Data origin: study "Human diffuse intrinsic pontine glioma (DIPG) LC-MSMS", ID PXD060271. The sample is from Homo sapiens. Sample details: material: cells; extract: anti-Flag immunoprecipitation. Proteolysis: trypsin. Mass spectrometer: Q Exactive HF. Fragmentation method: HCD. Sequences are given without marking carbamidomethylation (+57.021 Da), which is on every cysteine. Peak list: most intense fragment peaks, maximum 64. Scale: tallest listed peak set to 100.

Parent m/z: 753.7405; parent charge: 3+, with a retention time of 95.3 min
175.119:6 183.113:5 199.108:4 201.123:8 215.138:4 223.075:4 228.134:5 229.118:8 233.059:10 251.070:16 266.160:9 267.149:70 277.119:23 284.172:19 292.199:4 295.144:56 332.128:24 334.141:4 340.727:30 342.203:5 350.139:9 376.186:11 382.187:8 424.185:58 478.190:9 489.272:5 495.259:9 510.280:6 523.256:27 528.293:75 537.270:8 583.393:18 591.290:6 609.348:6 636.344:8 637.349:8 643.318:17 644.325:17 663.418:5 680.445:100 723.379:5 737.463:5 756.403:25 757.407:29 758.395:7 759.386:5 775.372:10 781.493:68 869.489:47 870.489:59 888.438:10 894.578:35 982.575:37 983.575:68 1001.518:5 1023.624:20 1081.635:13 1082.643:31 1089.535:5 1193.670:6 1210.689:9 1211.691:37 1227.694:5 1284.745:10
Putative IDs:
* M[Dioxidation]SVQPTVSLGGFEITPPVVLR, 0.85
Mods: dioxidation on M1
Calculated monoisotopic mass: 2258.1981 Da
Bonds covered: 11 of 20
From protein: Nucleophosmin (NPM1, P06748)
Neutral mass: 2258.200 Da
Stretches of unproven order: M1-S2, Q4-V7, S8-L9, P17-L20
Explained peaks: y1+ (175.119), y5+ (583.393), y5++ (292.199), y6+ (680.445), y6++ (340.727), y7+ (781.493), y8+ (894.578), y9+ (1023.624), y12+ (1284.745), b2+ (251.070), b3+ (350.139), b7+ (775.372), b11+ (1089.535), y6-NH3+ (663.418), y11-NH3+ (1210.689), b2-H2O+ (233.059), b3-H2O+ (332.128), a2+ (223.075), internal-LGG (228.134), internal-GFE (334.141)